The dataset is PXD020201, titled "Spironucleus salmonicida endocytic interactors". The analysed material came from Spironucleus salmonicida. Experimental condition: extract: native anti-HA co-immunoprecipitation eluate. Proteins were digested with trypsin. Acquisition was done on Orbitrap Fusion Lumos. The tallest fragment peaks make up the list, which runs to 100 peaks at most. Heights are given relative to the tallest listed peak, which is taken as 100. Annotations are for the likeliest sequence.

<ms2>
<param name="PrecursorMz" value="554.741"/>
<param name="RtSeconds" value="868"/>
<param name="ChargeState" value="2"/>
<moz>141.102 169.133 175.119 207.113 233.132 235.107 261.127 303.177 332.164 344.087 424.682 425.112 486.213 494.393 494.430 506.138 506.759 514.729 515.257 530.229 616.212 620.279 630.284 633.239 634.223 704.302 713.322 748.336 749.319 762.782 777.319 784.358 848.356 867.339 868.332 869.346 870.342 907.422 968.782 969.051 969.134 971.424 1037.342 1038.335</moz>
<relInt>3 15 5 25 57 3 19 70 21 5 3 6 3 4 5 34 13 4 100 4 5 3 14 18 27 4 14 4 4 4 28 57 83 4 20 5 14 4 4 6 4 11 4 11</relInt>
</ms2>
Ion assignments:
- 175.12: y1
- 233.13: a2
- 261.13: b2
- 303.18: y2
- 332.16: b3
- 424.68: y7++
- 515.26: y4
- 530.23: b5-CH4SO
- 630.28: y5
- 713.32: y6-CH4SO
- 777.32: y6
- 784.36: y7-CH4SO
- 848.36: y7
Rank 1: M(+15.99)IAM(+15.99)DPDQR [almost certain]
Modified residues: oxidation on M1 and oxidation on M4
Formula: C43H73N13O17S2
Theoretical neutral mass: 1107.4689 Da
Share of listed intensity explained: 63%
Neutral mass: 1107.467 Da
Order taken from the database: M1-I2, P6-D7